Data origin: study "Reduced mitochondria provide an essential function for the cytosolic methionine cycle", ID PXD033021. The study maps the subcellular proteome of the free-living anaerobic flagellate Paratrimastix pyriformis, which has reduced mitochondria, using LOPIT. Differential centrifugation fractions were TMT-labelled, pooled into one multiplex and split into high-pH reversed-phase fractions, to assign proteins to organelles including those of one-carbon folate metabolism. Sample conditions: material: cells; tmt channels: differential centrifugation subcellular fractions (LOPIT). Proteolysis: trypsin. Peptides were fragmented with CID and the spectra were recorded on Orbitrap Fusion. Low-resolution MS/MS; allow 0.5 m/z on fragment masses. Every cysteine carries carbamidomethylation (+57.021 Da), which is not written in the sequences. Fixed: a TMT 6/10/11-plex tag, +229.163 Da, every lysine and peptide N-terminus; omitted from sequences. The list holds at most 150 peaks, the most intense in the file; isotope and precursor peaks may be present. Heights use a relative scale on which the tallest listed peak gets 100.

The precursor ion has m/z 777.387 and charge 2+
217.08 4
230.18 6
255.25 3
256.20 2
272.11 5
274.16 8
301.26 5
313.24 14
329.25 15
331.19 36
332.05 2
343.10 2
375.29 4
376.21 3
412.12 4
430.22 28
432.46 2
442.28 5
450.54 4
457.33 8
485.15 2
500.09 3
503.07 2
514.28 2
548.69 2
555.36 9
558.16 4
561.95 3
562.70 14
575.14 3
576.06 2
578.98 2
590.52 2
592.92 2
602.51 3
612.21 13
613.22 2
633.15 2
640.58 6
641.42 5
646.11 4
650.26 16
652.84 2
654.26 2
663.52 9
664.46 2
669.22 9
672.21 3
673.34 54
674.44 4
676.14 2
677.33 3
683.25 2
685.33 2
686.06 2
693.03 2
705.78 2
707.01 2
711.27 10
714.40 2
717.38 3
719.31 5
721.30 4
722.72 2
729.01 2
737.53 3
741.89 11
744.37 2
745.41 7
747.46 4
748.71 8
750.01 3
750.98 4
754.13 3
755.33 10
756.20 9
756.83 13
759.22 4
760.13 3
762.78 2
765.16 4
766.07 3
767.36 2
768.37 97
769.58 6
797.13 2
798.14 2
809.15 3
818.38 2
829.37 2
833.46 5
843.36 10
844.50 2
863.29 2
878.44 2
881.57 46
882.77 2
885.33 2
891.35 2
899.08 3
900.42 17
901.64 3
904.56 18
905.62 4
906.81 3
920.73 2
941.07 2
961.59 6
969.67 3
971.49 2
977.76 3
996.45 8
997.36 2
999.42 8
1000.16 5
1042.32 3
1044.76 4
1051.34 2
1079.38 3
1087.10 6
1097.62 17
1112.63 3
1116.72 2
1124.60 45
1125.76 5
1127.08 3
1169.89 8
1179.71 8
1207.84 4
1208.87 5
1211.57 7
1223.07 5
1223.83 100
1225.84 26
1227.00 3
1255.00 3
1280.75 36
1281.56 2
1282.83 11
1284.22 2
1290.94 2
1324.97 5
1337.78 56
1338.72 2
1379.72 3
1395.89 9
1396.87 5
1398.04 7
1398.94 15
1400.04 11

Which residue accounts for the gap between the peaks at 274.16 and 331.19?
Gap of 57.03 observed, consistent with residue mass 57.02 for glycine (G).

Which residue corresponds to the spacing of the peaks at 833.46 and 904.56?
gap=71.10; residue=alanine (A); residue mass=71.04

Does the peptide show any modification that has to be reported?
Negative.

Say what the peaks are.
- y2 +PT, 217.08
- y3 +G, 274.16
- y4 +G, 331.19
- y5 +V, 430.22
- y7 +GY, 650.26
- y12, 1211.57
- b3 +ICC, 663.52
- b5 +LG, 833.46
- b6 +A, 904.56
- b7 +G, 961.59
- b8 +Y, 1124.60
- b9 +V, 1223.83
- b10 +G, 1280.75
- b11 +G, 1337.78
- y4-H2O, 313.24
- prec-H2O(2+), 768.37
- b3 iso1, 664.46
- b6 iso1, 905.62
- b8 iso1, 1125.76
- b10 iso1, 1281.56
- b11 iso1, 1338.72

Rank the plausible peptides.
ICCLGAGYVGGPT - 99%

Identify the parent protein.
UDP-glucose 6-dehydrogenase (PAPYR_48, A0ABQ8UUQ9), residues 397 to 409; the same sequence is also encoded elsewhere (other genes: 1).